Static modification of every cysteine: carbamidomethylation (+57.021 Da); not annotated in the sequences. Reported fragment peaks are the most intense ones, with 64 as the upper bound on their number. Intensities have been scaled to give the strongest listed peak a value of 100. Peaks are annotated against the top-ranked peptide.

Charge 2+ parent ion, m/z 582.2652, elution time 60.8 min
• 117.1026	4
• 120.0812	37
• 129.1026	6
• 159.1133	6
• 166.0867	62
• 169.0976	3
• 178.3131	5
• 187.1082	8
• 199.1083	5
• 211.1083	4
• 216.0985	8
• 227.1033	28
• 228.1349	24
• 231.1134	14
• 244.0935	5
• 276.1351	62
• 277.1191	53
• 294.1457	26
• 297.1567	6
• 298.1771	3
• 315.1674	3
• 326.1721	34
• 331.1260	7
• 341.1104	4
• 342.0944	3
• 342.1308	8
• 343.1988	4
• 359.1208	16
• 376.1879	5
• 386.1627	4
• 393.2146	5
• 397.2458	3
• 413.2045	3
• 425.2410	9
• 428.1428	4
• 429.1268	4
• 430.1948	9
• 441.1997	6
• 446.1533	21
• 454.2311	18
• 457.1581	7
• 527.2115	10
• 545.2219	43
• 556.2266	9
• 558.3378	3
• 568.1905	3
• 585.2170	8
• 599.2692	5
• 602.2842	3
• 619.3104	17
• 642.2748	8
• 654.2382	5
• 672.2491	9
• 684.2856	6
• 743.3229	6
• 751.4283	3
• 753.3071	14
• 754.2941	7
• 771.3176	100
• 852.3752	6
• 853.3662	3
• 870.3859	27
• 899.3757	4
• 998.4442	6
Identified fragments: [(166.0867, "y1 +F"), (294.1457, "y2 +Q"), (393.2146, "y3 +V"), (619.3104, "y5 +PE"), (187.1082, "b2 +VS"), (315.1674, "b3 +Q"), (430.1948, "b4 +D"), (545.2219, "b5 +D"), (642.2748, "b6 +P"), (771.3176, "b7 +E"), (870.3859, "b8 +V"), (998.4442, "b9 +Q"), (276.1351, "y2-H2O"), (277.1191, "y2-NH3"), (376.1879, "y3-NH3"), (602.2842, "y5-NH3"), (169.0976, "b2-H2O"), (297.1567, "b3-H2O"), (527.2115, "b5-H2O"), (753.3071, "b7-H2O"), (754.2941, "b7-NH3"), (852.3752, "b8-H2O"), (853.3662, "b8-NH3"), (159.1133, "a2"), (743.3229, "a7"), (199.1083, "internal PE-CO"), (216.0985, "internal SQ"), (227.1033, "internal PE"), (228.1349, "internal VQ"), (244.0935, "internal QD"), (326.1721, "internal PEV"), (331.1260, "internal SQD"), (342.1308, "internal DPE"), (359.1208, "internal QDD"), (441.1997, "internal DPEV"), (446.1533, "internal SQDD"), (454.2311, "internal PEVQ"), (457.1581, "internal DDPE"), (120.0812, "F immonium")]
Proposed sequence: VSQDDPEVQF [almost certain, 99%]
Modified residues: none
Monoisotopic mass: 1162.5142 Da
Mass error: +1.4 ppm
Share of listed intensity explained: 85%
Measured neutral mass: 1162.516 Da
Termini: one end was not made by the enzyme

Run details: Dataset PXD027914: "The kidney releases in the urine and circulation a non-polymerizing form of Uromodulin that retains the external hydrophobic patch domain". Source species: Homo sapiens. Recorded for this sample: method: Orbitrap Fusion Lumos, chymotrypsin digest, EThcD. Protease used: chymotrypsin. Spectra were acquired by HCD fragmentation.